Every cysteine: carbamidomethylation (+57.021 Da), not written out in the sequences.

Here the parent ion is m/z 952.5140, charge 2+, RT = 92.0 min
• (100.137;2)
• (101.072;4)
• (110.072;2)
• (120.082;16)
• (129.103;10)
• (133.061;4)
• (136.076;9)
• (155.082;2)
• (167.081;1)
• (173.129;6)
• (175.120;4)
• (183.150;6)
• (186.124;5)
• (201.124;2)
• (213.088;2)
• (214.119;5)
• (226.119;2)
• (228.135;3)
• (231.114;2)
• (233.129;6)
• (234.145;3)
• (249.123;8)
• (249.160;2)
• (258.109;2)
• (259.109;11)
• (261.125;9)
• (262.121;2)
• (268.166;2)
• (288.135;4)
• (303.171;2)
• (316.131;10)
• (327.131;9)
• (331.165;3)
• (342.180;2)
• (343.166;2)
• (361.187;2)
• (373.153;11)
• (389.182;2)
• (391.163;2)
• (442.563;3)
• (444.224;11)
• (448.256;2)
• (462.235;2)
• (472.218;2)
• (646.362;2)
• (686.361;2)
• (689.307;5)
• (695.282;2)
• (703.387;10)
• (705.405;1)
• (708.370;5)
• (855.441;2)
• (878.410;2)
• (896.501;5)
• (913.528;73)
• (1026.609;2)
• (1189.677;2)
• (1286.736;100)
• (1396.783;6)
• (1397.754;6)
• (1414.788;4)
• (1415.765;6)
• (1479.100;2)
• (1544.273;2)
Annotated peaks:
mz,ion
175.120,y1
646.362,y5
703.387,y6
913.528,y8
1026.609,y9
1189.677,y10
1286.736,y11
1414.788,y12
391.163,b4
878.410,b8
686.361,y6-NH3
896.501,y8-NH3
1397.754,y12-NH3
259.109,b2-H2O
316.131,b3-H2O
373.153,b4-H2O
472.218,b5-H2O
249.123,a2
155.082,internal GP
214.119,internal GGV
226.119,internal QP
228.135,internal VQ
233.129,internal PY-CO
261.125,internal PY
262.121,internal FN
268.166,internal PLG
342.180,internal GGVQ
361.187,internal FGGV
389.182,internal QPY
101.072,immonium Q
120.082,immonium F
136.076,immonium Y
Possible sequences: {"EFGGVQPYIPLGPFNLR": "99%"}
Mods: none | Elemental formula: C91H134N22O23 | Error: +7.5 ppm | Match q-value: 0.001 | Protein match: Uncharacterized protein (HMPREF9195_01868, A0AA87NLK1) | Location: 25-41 | Precursor neutral mass: 1903.013 Da | Order not fixed by the main ion series: E1-G4, P10-L11, P13-L16

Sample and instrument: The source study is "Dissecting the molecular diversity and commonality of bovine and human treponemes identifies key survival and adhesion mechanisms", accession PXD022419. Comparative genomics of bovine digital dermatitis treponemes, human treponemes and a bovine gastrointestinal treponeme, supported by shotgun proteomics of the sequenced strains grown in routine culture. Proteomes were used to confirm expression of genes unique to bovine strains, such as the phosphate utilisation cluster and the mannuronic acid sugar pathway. The proteins were cleaved with trypsin. Spectrometer: Q Exactive.